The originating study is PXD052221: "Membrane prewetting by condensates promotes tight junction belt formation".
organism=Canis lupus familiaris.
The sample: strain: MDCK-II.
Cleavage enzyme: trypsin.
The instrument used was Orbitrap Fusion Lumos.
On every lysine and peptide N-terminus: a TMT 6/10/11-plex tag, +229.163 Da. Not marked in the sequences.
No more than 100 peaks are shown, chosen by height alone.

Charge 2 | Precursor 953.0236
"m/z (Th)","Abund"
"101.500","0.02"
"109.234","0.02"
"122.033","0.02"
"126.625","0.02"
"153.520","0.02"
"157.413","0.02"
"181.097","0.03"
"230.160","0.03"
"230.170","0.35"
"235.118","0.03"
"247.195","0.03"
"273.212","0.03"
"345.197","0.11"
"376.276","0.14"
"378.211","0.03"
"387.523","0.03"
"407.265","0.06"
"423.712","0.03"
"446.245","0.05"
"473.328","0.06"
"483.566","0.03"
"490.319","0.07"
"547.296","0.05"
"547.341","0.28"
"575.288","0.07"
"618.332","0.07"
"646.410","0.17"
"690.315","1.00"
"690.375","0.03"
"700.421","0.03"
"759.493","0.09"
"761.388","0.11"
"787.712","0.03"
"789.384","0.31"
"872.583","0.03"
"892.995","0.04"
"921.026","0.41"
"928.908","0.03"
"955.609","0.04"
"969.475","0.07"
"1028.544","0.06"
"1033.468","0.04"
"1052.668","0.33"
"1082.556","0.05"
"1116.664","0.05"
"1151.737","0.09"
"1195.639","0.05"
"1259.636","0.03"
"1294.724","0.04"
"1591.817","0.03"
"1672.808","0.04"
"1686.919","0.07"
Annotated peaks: 376.276 [y1 +K]; 490.319 [y2 +N]; 547.341 [y3 +G]; 646.410 [y4 +V]; 759.493 [y5 +L]; 872.583 [y6 +I]; 1116.664 [y8 +PM[+15.9949]]; 345.197 [b1 +D]; 446.245 [b2 +T]; 575.288 [b3 +E]; 690.315 [b4 +D]; 789.384 [b5 +V]; 1033.468 [b7 +PM[+15.9949]]; 1259.636 [b9 +IL]; 955.609 [y7-CH4SO]; 1052.668 [y8-CH4SO]; 1151.737 [y9-CH4SO]; 969.475 [b7-CH4SO]; 1082.556 [b8-CH4SO]; 1195.639 [b9-CH4SO]; 547.296 [a3]; 761.388 [a5]; 921.026 [prec-CH4SO²⁺]; 230.170 [whole tag]
Candidate: DTEDVPM[+15.9949]ILVGNK
Estimated probability: 99%
Modified residues: oxidation on M7; Precursor error: -0.2 ppm; Share of listed intensity explained: 80%; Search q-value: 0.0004; From protein: small monomeric GTPase (RAP1A, A0A8C0YYH2); Position in protein: 105-117; Observed mass: 1904.033 Da